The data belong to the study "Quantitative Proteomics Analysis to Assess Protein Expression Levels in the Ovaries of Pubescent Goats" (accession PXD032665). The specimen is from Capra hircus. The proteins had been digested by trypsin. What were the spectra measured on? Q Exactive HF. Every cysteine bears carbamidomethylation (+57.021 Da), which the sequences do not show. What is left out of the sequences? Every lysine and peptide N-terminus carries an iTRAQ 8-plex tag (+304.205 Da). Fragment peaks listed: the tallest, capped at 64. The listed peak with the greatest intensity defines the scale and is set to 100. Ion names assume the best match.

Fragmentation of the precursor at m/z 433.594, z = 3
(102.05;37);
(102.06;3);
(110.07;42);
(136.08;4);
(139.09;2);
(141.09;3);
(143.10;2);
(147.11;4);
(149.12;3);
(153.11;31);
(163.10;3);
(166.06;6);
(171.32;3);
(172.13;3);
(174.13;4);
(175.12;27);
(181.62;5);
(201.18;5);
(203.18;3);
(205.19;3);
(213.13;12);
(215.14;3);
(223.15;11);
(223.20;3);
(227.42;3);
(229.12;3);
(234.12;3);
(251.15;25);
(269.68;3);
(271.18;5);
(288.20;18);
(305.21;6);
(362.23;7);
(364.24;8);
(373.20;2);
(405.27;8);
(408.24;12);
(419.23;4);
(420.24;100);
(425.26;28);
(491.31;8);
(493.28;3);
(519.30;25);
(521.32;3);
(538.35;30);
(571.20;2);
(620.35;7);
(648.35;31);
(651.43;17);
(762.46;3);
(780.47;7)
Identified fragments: 175.12 y1 +R | 288.20 y2 +L | 425.26 y3 +H | 213.13 y3++ | 538.35 y4 +L | 269.68 y4++ | 651.43 y5 +I | 780.47 y6 +E | 420.24 b1 +D | 519.30 b2 +V | 648.35 b3 +E | 271.18 y2-NH3 | 408.24 y3-NH3 | 521.32 y4-NH3 | 762.46 y6-H2O | 491.31 a2 | 620.35 a3 | 223.15 internal-LH-CO | 229.12 internal-VE | 251.15 internal-LH | 364.24 internal-ILH | 493.28 internal-EILH | 102.05 imm(E) | 110.07 imm(H)
Leading candidate: DVEILHLR 99%
Calculated monoisotopic mass: 1297.7661 Da | Explained intensity: 79% | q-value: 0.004 | Observed mass: 1297.760 Da | Order taken from the database: none